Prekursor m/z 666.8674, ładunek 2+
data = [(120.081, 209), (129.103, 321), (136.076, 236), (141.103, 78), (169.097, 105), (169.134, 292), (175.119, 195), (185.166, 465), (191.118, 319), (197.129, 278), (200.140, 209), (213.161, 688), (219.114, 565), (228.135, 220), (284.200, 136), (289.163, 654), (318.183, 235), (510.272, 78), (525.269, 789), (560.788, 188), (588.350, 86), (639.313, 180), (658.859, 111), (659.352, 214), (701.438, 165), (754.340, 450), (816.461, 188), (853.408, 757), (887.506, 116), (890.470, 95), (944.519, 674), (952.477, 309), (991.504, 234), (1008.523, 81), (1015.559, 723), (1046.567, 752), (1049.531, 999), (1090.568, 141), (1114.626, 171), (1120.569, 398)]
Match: VLAPVVDEFTSR
Conf.: 0.99
Alternatives: none close
Chemical formula: C60H97N15O19; Precursor error: +8.8 ppm; Explained intensity: 50%; Cleavages seen: 8 of 11; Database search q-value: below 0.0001; Protein: Pyridine nucleotide-disulphide oxidoreductase (SAMN02745219_02637, A0A1M6JL04); Protein positions: 181-192; Precursor neutral mass: 1331.720 Da
Fragment assignments: {"120.081": "immonium F", "141.103": "int(AP-CO)", "169.097": "int(AP)", "169.134": "int(PV-CO)", "175.119": "y1", "185.166": "a2", "197.129": "int(PV)", "213.161": "b2", "284.200": "b3", "510.272": "y4", "525.269": "y9^2", "560.788": "y10^2", "639.313": "y5", "754.340": "y6", "853.408": "y7", "952.477": "y8", "1049.531": "y9", "1120.569": "y10"}

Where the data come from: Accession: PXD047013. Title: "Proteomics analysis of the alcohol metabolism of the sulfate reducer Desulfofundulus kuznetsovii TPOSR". Organism: Desulfofundulus sp. TPOSR. The peptides result from digestion with trypsin. Acquired on Orbitrap Exploris 480 with HCD.